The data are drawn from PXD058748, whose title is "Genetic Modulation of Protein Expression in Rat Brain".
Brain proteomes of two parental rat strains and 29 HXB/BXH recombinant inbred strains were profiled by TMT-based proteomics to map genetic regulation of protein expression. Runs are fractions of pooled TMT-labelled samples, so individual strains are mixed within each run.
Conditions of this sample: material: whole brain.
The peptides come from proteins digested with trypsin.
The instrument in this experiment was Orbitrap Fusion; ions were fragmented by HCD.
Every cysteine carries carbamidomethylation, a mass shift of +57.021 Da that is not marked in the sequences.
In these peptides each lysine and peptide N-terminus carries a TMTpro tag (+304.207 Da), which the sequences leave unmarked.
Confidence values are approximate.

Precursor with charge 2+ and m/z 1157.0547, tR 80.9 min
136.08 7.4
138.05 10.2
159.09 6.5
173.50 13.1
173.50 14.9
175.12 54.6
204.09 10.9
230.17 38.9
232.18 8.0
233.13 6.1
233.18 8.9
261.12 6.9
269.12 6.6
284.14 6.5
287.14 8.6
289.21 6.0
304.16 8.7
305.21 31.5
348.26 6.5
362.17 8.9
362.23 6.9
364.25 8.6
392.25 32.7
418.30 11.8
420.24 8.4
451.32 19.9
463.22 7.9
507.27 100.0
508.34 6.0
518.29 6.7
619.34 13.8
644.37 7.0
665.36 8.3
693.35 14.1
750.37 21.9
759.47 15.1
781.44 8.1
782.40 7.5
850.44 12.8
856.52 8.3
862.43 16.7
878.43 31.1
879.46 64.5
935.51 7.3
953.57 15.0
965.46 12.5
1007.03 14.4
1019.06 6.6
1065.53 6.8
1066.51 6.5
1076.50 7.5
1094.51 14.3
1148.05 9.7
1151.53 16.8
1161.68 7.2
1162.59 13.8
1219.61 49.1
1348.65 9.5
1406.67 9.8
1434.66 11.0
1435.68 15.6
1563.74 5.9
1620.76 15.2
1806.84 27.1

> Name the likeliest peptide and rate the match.
SDWGQSEGPWPYTTLER
Estimated confidence: 99%

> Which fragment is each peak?
b2 507.27, y7 879.46, y1 175.12, y10 1219.61, b1 392.25, intact tag 305.21, b5 878.43, y15 1806.84, b4 750.37, b8 1151.53, y7-NH3 862.43, y12 1435.68, y14 1620.76, b7 1094.51, b3 693.35, y5 619.34, y9 1162.59, a5 850.44, b6 965.46, b10 1434.66, a10 1406.67, precursor-H2O^2 1148.05, y11 1348.65, internal PYT 362.17, y2 304.16, a1 364.25, y2-NH3 287.14, a3 665.36, internal PYTT 463.22, b7-H2O 1076.50, y6 782.40, imm. Y 136.08, internal PY 261.12, y8 1065.53, y4 518.29, a7 1066.51, imm. W 159.09, internal PW 284.14, internal PY-CO 233.13, y13 1563.74

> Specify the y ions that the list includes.
y1, y2, y4, y5, y6, y7, y8, y9, y10, y11, y12, y13, y14 and y15.